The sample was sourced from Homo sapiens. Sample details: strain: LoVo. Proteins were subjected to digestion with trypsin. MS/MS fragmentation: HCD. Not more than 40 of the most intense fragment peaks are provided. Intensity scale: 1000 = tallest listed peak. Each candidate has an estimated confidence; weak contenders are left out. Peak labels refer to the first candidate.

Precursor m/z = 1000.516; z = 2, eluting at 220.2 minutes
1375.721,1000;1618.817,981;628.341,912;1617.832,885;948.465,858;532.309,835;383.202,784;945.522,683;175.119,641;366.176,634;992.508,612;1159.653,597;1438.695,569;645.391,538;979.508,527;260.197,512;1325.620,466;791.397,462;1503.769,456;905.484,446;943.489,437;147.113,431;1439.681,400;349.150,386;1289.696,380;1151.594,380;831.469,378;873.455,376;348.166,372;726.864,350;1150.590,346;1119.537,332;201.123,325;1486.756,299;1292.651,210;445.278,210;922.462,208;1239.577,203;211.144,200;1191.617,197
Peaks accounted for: y1 (147.113), y2 (260.197), y4 (445.278), y5 (532.309), y6 (645.391), y7 (831.469), y8 (945.522), y10 (1159.653), y12 (1375.721), y13 (1503.769), y14 (1617.832), y15++ (873.455), b3 (383.202), y13-NH3 (1486.756), b3-NH3 (366.176), int LS (201.123)
Suggested sequence: (carb)-NPKNQSETLNWLSNAIK (very strong, 99%)
Modified residues: carbamylation on the N-terminus; Elemental formula: C86H138N26O29; Theoretical neutral mass: 1999.0123 Da; Bonds covered: 12 of 16; Protein's organism: Homo sapiens; Measured neutral mass: 1999.017 Da; Order taken from the database: N1-P2, S6-E7, T8-L9, N14-A15